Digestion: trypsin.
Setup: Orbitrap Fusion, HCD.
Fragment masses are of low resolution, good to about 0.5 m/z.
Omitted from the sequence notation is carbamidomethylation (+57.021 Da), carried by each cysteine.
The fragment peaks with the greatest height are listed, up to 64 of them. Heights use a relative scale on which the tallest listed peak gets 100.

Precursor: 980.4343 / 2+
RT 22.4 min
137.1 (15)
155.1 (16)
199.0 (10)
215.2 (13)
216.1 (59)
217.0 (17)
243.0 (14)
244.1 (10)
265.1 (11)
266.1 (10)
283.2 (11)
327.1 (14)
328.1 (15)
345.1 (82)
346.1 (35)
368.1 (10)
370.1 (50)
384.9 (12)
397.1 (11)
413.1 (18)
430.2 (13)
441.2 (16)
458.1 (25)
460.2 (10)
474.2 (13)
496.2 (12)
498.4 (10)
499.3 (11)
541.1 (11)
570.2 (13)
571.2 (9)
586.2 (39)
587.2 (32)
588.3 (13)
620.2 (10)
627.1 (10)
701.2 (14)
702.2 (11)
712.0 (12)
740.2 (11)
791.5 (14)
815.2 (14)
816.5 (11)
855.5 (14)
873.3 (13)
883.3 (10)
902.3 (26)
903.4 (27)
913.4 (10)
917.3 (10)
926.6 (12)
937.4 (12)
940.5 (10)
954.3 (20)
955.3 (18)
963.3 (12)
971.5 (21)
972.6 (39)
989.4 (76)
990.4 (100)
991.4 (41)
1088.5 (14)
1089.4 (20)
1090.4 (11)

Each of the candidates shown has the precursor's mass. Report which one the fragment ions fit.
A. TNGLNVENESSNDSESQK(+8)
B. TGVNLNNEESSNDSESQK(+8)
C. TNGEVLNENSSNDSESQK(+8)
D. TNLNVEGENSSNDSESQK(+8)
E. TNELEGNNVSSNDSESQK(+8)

Candidate E. b and y ions that find a matching peak: 12 for A, 10 for B, 12 for C, 13 for D and 16 for E.

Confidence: 0.99
Fragment matches:
155.1 y1
283.2 y2
370.1 y3
499.3 y4
586.2 y5
701.2 y6
815.2 y7
902.3 y8
989.4 y9
1088.5 y10
216.1 b2
345.1 b3
458.1 b4
137.1 y1-H2O
265.1 y2-H2O
199.0 b2-NH3
327.1 b3-H2O
328.1 b3-NH3
441.2 b4-NH3
570.2 b5-NH3
954.3 b9-NH3
430.2 a4